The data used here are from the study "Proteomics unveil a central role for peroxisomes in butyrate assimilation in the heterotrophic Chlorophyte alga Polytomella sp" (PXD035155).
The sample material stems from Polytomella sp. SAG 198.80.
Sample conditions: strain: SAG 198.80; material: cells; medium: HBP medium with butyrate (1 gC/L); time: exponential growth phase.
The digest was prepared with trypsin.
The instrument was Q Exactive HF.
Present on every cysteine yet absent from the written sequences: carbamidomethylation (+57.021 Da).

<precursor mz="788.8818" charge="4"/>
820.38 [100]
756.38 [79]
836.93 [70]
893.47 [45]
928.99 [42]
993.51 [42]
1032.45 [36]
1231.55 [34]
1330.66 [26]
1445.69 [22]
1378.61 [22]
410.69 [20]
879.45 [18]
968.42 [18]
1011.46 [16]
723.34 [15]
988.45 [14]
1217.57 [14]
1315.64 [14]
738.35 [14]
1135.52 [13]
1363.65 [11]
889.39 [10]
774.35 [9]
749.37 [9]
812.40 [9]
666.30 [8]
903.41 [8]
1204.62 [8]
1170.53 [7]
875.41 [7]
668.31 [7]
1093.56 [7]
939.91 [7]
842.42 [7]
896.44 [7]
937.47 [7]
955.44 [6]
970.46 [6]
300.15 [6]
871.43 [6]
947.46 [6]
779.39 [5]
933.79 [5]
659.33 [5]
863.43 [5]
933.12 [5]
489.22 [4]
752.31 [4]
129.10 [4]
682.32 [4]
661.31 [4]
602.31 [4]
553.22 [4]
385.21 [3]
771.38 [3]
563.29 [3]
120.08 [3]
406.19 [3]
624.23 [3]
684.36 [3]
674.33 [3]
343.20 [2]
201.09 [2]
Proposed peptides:
1. VKDIAEADFGRLELDLAEAEM(+15.99)PGLM(+15.99)ACR, 90%
Calculated monoisotopic mass: 3151.4988 Da
Share of listed intensity explained: 54%
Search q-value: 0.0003
Protein match: Adenosylhomocysteinase (PPAR00522_LOCUS1099, A0A7S0UR49)
Location: 16-43
Observed mass: 3151.498 Da
Order not fixed by the main ion series: V1-D3, I4-D8, F9-D15, A19-E20, P22-G23, A26-R28
Identified fragments: 120.08 [immonium F], 201.09 [AE internal], 343.20 [b3], 385.21 [IAEA internal], 406.19 [y3], 410.69 [y7^2], 489.22 [y4-64], 553.22 [y4], 602.31 [y5-64], 659.33 [y6-64], 666.30 [y5], 756.38 [y7-64], 820.38 [y7], 836.93 [b15^2], 842.42 [b8], 893.47 [b16^2], 903.41 [y8-64], 928.99 [b17^2], 993.51 [b18^2], 1032.45 [y9-64], 1093.56 [b20^2]